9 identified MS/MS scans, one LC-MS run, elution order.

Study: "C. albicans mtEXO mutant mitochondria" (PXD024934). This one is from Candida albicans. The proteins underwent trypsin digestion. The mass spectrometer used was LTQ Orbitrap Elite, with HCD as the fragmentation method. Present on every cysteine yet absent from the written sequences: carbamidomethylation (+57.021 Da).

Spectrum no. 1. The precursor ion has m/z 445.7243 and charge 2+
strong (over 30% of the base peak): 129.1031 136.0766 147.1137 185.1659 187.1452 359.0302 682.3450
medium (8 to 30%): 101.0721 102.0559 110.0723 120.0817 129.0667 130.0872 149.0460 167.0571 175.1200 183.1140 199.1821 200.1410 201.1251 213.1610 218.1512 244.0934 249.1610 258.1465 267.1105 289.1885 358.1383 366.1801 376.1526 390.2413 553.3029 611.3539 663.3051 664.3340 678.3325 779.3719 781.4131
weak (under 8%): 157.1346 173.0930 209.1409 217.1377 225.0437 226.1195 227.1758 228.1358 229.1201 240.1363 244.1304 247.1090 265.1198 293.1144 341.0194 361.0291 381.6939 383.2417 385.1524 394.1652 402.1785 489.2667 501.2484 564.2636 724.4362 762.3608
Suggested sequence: ICQVGADK
Certainty: fairly high
What each peak is:
m/z 101.07: immonium Q
m/z 129.10: y1-H2O
m/z 130.09: y1-NH3
m/z 147.11: y1
m/z 244.13: y2-H2O
m/z 385.15: b3-NH3
m/z 402.18: b3
m/z 489.27: y5
m/z 501.25: b4

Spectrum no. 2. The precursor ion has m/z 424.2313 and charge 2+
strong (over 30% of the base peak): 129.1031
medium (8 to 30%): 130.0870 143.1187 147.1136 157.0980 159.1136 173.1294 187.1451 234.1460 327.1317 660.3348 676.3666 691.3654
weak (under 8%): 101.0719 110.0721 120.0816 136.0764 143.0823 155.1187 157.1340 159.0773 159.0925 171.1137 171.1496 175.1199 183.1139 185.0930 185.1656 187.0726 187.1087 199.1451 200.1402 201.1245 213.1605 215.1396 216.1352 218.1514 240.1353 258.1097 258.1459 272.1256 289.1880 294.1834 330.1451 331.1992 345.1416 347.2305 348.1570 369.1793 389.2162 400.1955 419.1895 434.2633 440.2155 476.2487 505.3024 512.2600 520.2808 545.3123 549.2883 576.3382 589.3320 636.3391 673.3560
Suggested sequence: GVDAASLSK
Certainty: high
What each peak is:
m/z 129.10: a2
m/z 130.09: y1-NH3
m/z 143.08: internal AA
m/z 147.11: y1
m/z 157.10: b2
m/z 159.08: internal AS
m/z 173.13: internal SL-CO
m/z 183.11: internal SL-H2O
m/z 187.07: internal DA
m/z 201.12: internal SL
m/z 216.14: y2-H2O
m/z 234.15: y2
m/z 258.11: internal DAA
m/z 272.13: b3
m/z 345.14: internal DAAS
m/z 347.23: y3
m/z 434.26: y4
m/z 505.30: y5
m/z 576.34: y6
m/z 673.36: y7-H2O
m/z 691.37: y7
Likely also present: GISLSGGQK (2+), giving b2 171.11, b3 258.15, y4 389.22, y5 476.25, y6 589.33, y7 676.37

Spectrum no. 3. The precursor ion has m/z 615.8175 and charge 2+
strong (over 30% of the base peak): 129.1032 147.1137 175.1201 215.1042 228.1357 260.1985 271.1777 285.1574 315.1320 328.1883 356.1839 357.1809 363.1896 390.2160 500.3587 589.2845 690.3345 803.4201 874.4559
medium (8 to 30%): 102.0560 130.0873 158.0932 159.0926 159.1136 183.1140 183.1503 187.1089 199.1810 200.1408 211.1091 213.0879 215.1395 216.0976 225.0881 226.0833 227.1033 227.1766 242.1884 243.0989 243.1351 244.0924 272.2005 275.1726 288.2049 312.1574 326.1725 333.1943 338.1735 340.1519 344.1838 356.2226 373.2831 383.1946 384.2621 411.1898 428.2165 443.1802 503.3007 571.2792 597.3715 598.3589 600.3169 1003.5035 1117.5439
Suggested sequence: INEAITPESEK
Certainty: high
What each peak is:
m/z 102.06: immonium E
m/z 129.10: y1-H2O
m/z 130.09: y1-NH3
m/z 147.11: y1
m/z 200.14: a2
m/z 211.11: b2-NH3
m/z 228.14: b2
m/z 315.13: internal NEA
m/z 340.15: b3-NH3
m/z 357.18: b3
m/z 363.19: y3
m/z 411.19: b4-NH3
m/z 428.22: b4
m/z 443.18: internal PESE
m/z 571.28: y5-H2O
m/z 589.28: y5
m/z 690.33: y6
m/z 803.42: y7
m/z 874.46: y8
m/z 1003.50: y9
m/z 1117.54: y10

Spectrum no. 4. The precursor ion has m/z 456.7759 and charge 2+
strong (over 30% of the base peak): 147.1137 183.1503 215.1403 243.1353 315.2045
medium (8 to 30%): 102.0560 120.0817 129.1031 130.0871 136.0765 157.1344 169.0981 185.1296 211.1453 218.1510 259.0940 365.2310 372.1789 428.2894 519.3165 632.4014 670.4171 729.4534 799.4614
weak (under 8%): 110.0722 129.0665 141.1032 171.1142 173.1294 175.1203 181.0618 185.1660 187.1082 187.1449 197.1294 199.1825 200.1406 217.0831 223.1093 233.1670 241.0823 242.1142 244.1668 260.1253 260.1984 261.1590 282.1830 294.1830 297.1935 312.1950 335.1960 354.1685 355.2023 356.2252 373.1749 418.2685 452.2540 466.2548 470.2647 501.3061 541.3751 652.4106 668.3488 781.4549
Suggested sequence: LEEILPAK
Certainty: high
What each peak is:
m/z 102.06: immonium E
m/z 129.10: y1-H2O
m/z 130.09: y1-NH3
m/z 141.10: internal PA-CO
m/z 147.11: y1
m/z 169.10: internal PA
m/z 183.15: internal LP-CO
m/z 200.14: y2-H2O
m/z 211.15: internal LP
m/z 215.14: a2
m/z 218.15: y2
m/z 241.08: internal EE-H2O
m/z 243.14: b2
m/z 259.09: internal EE
m/z 282.18: internal LPA
m/z 297.19: y3-H2O
m/z 315.20: y3
m/z 354.17: b3-H2O
m/z 372.18: b3
m/z 428.29: y4
m/z 541.38: y5
m/z 652.41: y6-H2O
m/z 670.42: y6
m/z 781.45: y7-H2O
m/z 799.46: y7

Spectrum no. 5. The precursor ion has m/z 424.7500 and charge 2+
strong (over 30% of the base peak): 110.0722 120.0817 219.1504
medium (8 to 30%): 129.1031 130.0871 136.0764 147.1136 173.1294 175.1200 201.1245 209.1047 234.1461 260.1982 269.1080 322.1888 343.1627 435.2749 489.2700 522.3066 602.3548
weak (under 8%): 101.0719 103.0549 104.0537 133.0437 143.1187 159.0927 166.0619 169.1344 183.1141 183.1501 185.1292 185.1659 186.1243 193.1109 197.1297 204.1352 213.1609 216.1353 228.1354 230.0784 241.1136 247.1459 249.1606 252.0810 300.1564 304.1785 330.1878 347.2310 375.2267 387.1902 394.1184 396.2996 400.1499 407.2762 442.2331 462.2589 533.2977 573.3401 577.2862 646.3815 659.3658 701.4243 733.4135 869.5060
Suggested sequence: FVINDLK
Certainty: high
What each peak is:
m/z 120.08: immonium F
m/z 129.10: y1-H2O
m/z 130.09: y1-NH3
m/z 147.11: y1
m/z 185.17: internal VI-CO
m/z 213.16: internal VI
m/z 219.15: a2
m/z 228.14: internal IN
m/z 230.08: internal ND
m/z 247.15: b2
m/z 260.20: y2
m/z 343.16: internal IND
m/z 375.23: y3
m/z 442.23: internal VIND
m/z 489.27: y4
m/z 602.35: y5
m/z 701.42: y6
Likely also present: MHMPLHSIFR (3+), giving y1 175.12, b2 269.11, y2 322.19, b3 400.15, y3 435.27, y4 522.31, y5 659.37, y7 869.51

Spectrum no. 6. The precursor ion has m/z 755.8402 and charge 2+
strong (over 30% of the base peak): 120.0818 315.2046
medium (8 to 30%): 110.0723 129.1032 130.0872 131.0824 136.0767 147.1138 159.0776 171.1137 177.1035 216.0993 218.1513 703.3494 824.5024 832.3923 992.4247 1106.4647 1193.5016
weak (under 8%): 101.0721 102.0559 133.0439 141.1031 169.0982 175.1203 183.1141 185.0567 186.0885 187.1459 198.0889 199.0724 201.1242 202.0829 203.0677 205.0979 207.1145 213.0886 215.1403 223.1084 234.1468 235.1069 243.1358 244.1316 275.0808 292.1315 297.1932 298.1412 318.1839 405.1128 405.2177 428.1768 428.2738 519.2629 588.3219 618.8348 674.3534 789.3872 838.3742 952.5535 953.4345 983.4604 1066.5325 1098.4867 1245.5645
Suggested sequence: LGFSNCEDCLPAK
Certainty: high
What each peak is:
m/z 102.06: immonium E
m/z 120.08: immonium F
m/z 129.10: y1-H2O
m/z 130.09: y1-NH3
m/z 133.04: immonium C(cam)
m/z 141.10: internal PA-CO
m/z 147.11: y1
m/z 169.10: internal PA
m/z 171.11: b2
m/z 177.10: internal GF-CO
m/z 201.12: y2-NH3
m/z 202.08: internal SN
m/z 205.10: internal GF
m/z 218.15: y2
m/z 275.08: internal NC
m/z 292.13: internal GFS
m/z 297.19: y3-H2O
m/z 315.20: y3
m/z 318.18: b3
m/z 405.11: internal CED
m/z 405.22: b4
m/z 519.26: b5
m/z 588.32: y5
m/z 703.35: y6
m/z 832.39: y7
m/z 992.42: y8
m/z 1106.46: y9
m/z 1193.50: y10

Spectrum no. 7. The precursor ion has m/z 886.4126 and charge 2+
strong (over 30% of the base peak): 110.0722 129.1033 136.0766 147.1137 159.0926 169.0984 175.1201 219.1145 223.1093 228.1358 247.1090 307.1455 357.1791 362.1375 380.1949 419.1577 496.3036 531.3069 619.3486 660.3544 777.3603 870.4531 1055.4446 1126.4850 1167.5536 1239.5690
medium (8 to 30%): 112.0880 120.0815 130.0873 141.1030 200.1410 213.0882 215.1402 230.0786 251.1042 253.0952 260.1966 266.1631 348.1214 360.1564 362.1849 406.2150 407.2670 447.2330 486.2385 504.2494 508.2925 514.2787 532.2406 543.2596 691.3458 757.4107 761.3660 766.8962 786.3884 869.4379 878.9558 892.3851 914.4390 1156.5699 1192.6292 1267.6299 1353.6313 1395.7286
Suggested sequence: SYPAWGYQQGEVVCK
Certainty: high
What each peak is:
m/z 129.10: y1-H2O
m/z 130.09: y1-NH3
m/z 136.08: immonium Y
m/z 147.11: y1
m/z 159.09: immonium W
m/z 223.11: a2
m/z 251.10: b2
m/z 307.15: y2
m/z 406.22: y3
m/z 691.35: y6
m/z 761.37: y13^2
m/z 1167.55: y10
m/z 1353.63: y11

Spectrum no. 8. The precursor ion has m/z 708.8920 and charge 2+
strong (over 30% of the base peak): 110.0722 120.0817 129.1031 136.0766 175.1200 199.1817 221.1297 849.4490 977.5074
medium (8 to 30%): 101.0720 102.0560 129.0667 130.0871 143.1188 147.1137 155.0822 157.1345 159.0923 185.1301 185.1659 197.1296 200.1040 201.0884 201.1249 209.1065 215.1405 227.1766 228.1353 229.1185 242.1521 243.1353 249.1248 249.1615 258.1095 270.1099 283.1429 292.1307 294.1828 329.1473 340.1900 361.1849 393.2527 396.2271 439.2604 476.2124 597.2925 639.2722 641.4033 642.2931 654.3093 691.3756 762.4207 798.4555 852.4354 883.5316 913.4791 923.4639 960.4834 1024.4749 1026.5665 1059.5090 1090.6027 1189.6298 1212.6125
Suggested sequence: SGFELIEPNAIVK
Certainty: fairly high
What each peak is:
m/z 102.06: immonium E
m/z 120.08: immonium F
m/z 129.10: y1-H2O
m/z 130.09: y1-NH3
m/z 147.11: y1
m/z 292.13: b3
m/z 641.40: y6
m/z 883.53: y8

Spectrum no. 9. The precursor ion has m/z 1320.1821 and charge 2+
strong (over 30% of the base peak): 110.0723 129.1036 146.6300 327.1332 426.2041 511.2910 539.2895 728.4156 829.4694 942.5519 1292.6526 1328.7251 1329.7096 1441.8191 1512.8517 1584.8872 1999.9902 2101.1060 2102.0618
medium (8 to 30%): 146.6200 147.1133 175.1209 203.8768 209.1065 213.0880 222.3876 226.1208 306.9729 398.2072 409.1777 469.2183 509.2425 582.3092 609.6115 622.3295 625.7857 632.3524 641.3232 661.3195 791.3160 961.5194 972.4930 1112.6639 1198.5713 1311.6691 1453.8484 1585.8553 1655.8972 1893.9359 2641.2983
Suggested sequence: IPDNVTSEEAAAITDAVLTPYHAIK
Certainty: fairly high
What each peak is:
m/z 110.07: immonium H
m/z 129.10: y1-H2O
m/z 147.11: y1
m/z 327.13: internal PDN
m/z 426.20: internal PDNV
m/z 511.29: a5
m/z 539.29: b5
m/z 582.31: internal PYHAI
m/z 622.33: b6-H2O
m/z 728.42: y6
m/z 829.47: y7
m/z 942.55: y8
m/z 1112.66: y10
m/z 1198.57: b12
m/z 1311.67: prec-NH3^2
m/z 1328.73: y12
m/z 1441.82: y13
m/z 1512.85: y14
m/z 1893.94: b19-H2O
m/z 2101.11: y20